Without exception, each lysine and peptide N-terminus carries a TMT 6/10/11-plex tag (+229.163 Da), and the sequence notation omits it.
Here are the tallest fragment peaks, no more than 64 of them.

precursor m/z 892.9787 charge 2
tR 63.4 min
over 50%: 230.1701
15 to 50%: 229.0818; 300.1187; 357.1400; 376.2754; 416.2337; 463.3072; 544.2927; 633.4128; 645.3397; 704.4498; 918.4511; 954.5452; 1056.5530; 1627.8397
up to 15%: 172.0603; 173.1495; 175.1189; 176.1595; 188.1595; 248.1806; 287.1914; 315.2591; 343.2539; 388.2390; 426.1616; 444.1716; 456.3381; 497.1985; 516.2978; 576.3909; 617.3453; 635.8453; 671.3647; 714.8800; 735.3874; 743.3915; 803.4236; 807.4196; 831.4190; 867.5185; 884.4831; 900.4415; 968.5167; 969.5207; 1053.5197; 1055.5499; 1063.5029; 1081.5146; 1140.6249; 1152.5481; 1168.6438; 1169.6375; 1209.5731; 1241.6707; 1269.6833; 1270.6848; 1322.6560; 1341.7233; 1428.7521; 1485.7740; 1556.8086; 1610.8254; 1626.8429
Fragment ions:
- y1, 376.2754
- y2, 463.3072
- y3, 576.3909
- y4, 633.4128
- y5, 704.4498
- y6, 867.5185
- y7, 954.5452
- y8, 1140.6249
- y9, 1241.6707
- b1, 287.1914
- b2, 416.2337
- b3, 544.2927
- b4, 645.3397
- b5, 831.4190
- b6, 918.4511
- b7, 1081.5146
- b8, 1152.5481
- b9, 1209.5731
- b10, 1322.6560
- b6-H2O, 900.4415
- b7-H2O, 1063.5029
- a2, 388.2390
- a3, 516.2978
- a4, 617.3453
- a5, 803.4236
- a7, 1053.5197
- whole tag, 230.1701
Proposed peptide: GEQTWSYAGISK [very high, 99%]
Elemental formula: C75[13C]8H127N17[15N]2O24
Precursor mass error: -4.6 ppm
Share of listed intensity explained: 57%
Backbone bonds with an ion: 11 of 11
Protein: Titin (TTN, A0A5F5PKC5)
Taxon: Equus caballus
Neutral mass: 1783.943 Da
Order not fixed by the main ion series: none

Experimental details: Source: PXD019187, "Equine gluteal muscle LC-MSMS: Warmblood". Sample species: Equus caballus. Sample details: strain: Warmblood; material: gluteus medius muscle; mixed groups: myofibrillar myopathy and control horses in one TMT10 set; extract: RIPA buffer protein extract, tryptic peptides. Protease for the digest: trypsin. Recorded on Q Exactive HF.